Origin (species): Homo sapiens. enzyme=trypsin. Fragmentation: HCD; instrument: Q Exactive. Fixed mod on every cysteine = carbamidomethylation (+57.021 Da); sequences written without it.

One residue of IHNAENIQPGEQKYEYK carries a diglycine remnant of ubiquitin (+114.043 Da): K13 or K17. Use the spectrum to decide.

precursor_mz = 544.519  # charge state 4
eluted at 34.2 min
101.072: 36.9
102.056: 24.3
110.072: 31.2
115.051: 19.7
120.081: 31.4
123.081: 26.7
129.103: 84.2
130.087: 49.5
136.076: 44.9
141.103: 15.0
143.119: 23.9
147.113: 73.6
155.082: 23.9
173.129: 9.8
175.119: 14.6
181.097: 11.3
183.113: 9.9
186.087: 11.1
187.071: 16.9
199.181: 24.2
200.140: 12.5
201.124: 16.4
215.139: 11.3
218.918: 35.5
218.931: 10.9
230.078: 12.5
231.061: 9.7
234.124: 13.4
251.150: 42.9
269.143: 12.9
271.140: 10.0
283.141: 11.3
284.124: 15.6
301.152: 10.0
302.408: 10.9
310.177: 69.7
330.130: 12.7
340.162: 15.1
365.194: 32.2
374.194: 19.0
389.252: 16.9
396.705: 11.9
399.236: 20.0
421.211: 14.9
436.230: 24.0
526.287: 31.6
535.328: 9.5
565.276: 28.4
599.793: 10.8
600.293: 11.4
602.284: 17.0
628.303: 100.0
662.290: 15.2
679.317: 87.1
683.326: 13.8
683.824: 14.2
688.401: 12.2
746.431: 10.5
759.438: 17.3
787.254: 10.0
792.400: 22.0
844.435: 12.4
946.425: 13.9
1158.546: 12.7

The modification is placed on K13, which gives IHNAENIQPGEQK[GG]YEYK. It is K13, and not K17, that fits y1 at 147.113 and y2 at 310.177.

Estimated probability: 99%
Peak identities: 628.303 (y9++) | 679.317 (b6) | 129.103 (y1-H2O) | 147.113 (y1) | 310.177 (y2) | 130.087 (y1-NH3) | 136.076 (immonium Y) | 251.150 (b2) | 101.072 (immonium Q) | 365.194 (b3) | 110.072 (immonium H) | 565.276 (b5) | 102.056 (immonium E) | 436.230 (b4) | 155.082 (internal-PG) | 792.400 (b7) | 602.284 (y4) | 187.071 (internal-GE) | 284.124 (internal-PGE) | 662.290 (b6-NH3) | 340.162 (b6++) | 421.211 (y3-H2O) | 683.824 (y10-NH3++) | 683.326 (y10-H2O++) | 1158.546 (y8) | 396.705 (b7++) | 283.141 (b5++) | 186.087 (internal-NA)